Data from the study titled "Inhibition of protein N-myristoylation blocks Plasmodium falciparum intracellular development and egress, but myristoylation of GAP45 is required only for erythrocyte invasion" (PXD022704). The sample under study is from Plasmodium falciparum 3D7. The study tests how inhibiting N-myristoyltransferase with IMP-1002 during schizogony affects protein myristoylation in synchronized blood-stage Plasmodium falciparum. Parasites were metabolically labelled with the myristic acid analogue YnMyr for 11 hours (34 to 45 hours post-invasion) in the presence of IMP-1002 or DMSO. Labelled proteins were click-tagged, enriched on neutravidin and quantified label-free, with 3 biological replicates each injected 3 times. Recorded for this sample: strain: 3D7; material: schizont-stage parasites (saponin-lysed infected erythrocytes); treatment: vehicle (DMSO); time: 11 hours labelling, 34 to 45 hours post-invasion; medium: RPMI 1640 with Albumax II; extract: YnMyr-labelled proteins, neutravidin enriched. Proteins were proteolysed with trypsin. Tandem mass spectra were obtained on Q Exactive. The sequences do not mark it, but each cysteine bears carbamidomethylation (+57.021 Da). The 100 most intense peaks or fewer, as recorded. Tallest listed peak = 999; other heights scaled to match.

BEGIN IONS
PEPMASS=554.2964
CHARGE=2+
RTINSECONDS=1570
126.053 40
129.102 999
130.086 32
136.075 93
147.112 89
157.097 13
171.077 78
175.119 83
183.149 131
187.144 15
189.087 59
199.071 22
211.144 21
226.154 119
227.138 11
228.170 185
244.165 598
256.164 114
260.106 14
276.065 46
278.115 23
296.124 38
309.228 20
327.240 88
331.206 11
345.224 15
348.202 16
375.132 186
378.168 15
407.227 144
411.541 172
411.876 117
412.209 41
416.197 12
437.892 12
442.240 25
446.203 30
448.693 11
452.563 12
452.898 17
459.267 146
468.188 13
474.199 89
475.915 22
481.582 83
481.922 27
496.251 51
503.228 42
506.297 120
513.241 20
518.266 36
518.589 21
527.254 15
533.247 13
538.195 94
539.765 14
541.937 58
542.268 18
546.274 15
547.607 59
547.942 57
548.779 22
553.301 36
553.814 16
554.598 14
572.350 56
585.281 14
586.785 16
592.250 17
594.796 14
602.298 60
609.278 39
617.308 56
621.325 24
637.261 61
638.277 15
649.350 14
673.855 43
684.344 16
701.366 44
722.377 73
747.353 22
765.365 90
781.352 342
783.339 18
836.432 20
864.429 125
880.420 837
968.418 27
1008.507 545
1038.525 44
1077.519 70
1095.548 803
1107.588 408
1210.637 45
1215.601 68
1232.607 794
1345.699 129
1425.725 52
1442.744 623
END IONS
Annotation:
y1 +K 147.112
y2 +P 244.165
y3 +Y 407.227
y4 +V 506.297
y5 +D 621.325
y6 +C 781.352
y7 +V 880.420
y8 +K 1008.507
b2 +VK 228.170
b3 +V 327.240
b5 +CD 602.298
b6 +V 701.366
b7 +Y 864.429
y1-H2O 129.102
y1-NH3 130.086
y2-H2O 226.154
y2-NH3 227.138
y8-NH3++ 496.251
b2-NH3 211.144
b3-H2O 309.228
b6-NH3 684.344
a7 836.432
p 1107.588
internal-VCD 375.132
internal-DVY 378.168
internal-VCDV 474.199
internal-KVCD 503.228
internal-CDVY 538.195
immonium Y 136.075
Interpretation: VKVCDVYPK, 0.99
Chemical formula: C50H82N12O14S
Monoisotopic mass: 1106.5794 Da
Explained intensity: 52%
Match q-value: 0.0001
Source protein: Merozoite surface protein P38 (PFS38, Q8I423)
Protein positions: 180-188
Species: Plasmodium falciparum
Observed mass: 1106.578 Da
Residues whose order the peaks leave open: none